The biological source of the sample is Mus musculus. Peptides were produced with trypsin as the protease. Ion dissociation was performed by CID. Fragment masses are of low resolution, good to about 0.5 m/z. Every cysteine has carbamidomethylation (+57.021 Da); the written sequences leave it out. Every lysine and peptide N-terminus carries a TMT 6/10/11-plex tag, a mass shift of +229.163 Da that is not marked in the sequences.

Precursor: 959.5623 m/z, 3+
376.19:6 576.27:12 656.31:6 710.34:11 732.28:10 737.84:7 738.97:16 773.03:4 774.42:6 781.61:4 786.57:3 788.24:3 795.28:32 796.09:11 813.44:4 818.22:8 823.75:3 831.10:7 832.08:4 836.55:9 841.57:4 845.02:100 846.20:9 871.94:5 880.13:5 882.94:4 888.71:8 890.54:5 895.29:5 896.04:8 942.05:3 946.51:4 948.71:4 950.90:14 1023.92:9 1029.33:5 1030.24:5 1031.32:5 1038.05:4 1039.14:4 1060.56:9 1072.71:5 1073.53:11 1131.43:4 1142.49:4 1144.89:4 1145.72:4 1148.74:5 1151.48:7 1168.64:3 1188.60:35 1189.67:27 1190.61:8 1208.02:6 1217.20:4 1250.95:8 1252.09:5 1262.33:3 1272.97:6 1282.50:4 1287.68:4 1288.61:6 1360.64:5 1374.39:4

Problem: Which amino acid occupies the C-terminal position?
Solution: Lysine, symbol K.

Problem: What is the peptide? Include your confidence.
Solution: QDQIQQVVNHGLVPFLVGVLSK (prob. 99%)

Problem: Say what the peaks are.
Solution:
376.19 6 y1
576.27 12 y3
656.31 6 ?
710.34 11 b10^2
732.28 10 y5
737.84 7 ?
738.97 16 b11^2
773.03 4 ?
774.42 6 ?
781.61 4 ?
786.57 3 ?
788.24 3 ?
795.28 32 b12^2
796.09 11 ?
813.44 4 y6-H2O
818.22 8 ?
823.75 3 ?
831.10 7 ?
832.08 4 ?
836.55 9 ?
841.57 4 ?
845.02 100 b13^2
846.20 9 ?
871.94 5 ?
880.13 5 ?
882.94 4 ?
888.71 8 ?
890.54 5 ?
895.29 5 ?
896.04 8 y15-NH3^2 or y15-H2O^2
942.05 3 ?
946.51 4 ?
948.71 4 ?
950.90 14 ?
1023.92 9 b16^2
1029.33 5 ?
1030.24 5 ?
1031.32 5 ?
1038.05 4 ?
1039.14 4 ?
1060.56 9 ?
1072.71 5 ?
1073.53 11 ?
1131.43 4 ?
1142.49 4 ?
1144.89 4 ?
1145.72 4 ?
1148.74 5 ?
1151.48 7 ?
1168.64 3 b8
1188.60 35 y9
1189.67 27 y9 13C
1190.61 8 ?
1208.02 6 ?
1217.20 4 ?
1250.95 8 ?
1252.09 5 ?
1262.33 3 ?
1272.97 6 ?
1282.50 4 b9
1287.68 4 y10
1288.61 6 ?
1360.64 5 ?
1374.39 4 ?

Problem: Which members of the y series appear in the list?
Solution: y1, y3, y5, y9 and y10.